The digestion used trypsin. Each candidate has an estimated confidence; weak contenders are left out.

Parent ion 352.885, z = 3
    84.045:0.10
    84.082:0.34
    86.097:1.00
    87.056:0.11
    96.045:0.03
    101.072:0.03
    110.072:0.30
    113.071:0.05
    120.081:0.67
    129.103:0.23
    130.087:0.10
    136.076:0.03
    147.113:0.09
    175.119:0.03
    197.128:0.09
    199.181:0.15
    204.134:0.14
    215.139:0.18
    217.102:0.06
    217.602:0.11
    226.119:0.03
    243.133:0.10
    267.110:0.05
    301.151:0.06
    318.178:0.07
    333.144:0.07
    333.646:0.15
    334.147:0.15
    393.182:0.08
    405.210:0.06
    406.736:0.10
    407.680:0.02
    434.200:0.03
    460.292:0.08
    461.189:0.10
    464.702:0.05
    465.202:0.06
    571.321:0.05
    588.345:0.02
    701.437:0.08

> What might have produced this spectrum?
IIELQANKK, probability 98%

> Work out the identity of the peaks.
immonium L/I at 86.097; immonium K-NH3 at 84.082; y1-H2O at 129.103; a2 at 199.181; immonium N at 87.056; y7-H2O 2+ at 406.736; y1-NH3 at 130.087; immonium E-H2O at 84.045; y1 at 147.113; y4 at 460.292; y6 at 701.437; y5-NH3 at 571.321; immonium Q at 101.072; y5 at 588.345

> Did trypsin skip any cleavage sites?
1 missed, following K8.

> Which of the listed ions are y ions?
y1, y4, y5 and y6.

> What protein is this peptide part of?
3-hydroxyacyl-[acyl-carrier-protein] dehydratase FabZ (fabZ, O25928, Helicobacter pylori), residues 33 to 41.